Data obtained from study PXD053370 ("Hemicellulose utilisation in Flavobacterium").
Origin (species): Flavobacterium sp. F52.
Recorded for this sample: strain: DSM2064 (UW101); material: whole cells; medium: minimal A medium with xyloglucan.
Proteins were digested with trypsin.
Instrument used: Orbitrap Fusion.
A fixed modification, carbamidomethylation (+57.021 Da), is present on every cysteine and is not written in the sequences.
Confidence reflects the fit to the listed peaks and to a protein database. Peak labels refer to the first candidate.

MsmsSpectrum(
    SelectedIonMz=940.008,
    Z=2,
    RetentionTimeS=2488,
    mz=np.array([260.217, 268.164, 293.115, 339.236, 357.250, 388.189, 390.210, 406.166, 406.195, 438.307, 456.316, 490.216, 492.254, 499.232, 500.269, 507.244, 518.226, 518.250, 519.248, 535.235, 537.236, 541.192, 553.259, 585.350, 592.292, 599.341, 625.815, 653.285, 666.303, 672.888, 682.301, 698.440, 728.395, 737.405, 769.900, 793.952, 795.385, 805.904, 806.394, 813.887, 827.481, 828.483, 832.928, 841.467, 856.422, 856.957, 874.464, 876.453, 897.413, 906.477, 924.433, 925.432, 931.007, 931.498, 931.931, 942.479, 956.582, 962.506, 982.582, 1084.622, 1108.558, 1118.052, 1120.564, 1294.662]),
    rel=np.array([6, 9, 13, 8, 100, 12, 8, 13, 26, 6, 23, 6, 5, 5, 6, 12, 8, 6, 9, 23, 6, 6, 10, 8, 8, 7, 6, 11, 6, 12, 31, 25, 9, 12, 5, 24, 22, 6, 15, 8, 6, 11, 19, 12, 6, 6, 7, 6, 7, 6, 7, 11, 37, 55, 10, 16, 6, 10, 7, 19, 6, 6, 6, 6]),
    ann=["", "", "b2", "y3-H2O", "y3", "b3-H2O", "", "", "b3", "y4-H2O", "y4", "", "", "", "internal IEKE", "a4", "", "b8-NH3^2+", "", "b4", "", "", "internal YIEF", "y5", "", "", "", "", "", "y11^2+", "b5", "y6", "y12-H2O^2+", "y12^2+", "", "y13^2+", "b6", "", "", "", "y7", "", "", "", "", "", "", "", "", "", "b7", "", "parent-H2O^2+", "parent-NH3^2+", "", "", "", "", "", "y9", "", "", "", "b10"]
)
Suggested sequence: EYIEFIEKEIEVPIK
Estimated probability: 0.99
PTMs: none
Formula: C89H139N17O27
Theoretical neutral mass: 1878.0026 Da
Bonds covered: 11 of 14
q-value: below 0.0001
Order not fixed by the main ion series: E1-Y2, P13-K15